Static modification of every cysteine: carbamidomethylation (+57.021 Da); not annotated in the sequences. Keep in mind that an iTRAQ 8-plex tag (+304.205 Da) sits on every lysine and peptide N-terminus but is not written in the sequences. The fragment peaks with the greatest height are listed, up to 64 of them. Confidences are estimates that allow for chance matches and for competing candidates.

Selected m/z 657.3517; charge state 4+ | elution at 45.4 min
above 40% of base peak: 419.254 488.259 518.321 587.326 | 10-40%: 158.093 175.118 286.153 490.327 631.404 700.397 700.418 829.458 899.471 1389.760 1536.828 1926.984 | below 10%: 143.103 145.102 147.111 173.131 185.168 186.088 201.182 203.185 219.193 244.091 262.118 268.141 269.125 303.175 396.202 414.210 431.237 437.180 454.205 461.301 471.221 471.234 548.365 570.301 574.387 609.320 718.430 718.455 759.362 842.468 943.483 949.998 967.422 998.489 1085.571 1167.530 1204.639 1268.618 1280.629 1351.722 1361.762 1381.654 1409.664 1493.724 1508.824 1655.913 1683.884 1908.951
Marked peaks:
m/z 175.12: y1
m/z 303.18: y2
m/z 431.24: y3
m/z 488.26: y4
m/z 587.33: y5
m/z 700.42: y6
m/z 829.46: y7
m/z 943.48: y8
m/z 1908.95: y16
m/z 998.49: y17(2+)
m/z 419.25: b1
m/z 518.32: b2
m/z 631.40: b3
m/z 718.43: b4
m/z 1389.76: b10
m/z 1536.83: b11
m/z 1683.88: b12
m/z 842.47: b12(2+)
m/z 899.47: b13(2+)
m/z 1926.98: b14
m/z 158.09: y1-NH3
m/z 286.15: y2-NH3
m/z 414.21: y3-NH3
m/z 471.23: y4-NH3
m/z 570.30: y5-NH3
m/z 490.33: a2
m/z 1361.76: a10
m/z 1508.82: a11
m/z 186.09: internal GQ
m/z 244.09: internal NE
m/z 262.12: internal FN
Hits: {"NVLSLTDRGEFFNELVGQQR": "99%"}
Mods: only the fixed ones | Formula: C108[13C]7H184N33[15N]O36 | Calculated mass: 2625.3818 Da | Matched intensity: 75% | Bonds covered: 14 of 19 | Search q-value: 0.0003 | Protein's organism: Mus musculus | Neutral mass: 2625.378 Da | Residues the ladder does not order: L5-E10

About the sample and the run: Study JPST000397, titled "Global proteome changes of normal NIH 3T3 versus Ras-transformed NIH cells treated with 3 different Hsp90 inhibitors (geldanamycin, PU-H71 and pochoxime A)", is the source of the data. organism=Mus musculus. Sample details: material: cultured fibroblast cells; time: 24 h treatment; medium: DMEM with 10% fetal bovine serum; mixed in run: normal NIH-3T3 and Ras-transformed NIH-3T3 cells treated with vehicle (DMSO), geldanamycin, PU-H71 or pochoxime A. Digestion: trypsin. Which instrument? TripleTOF 5600.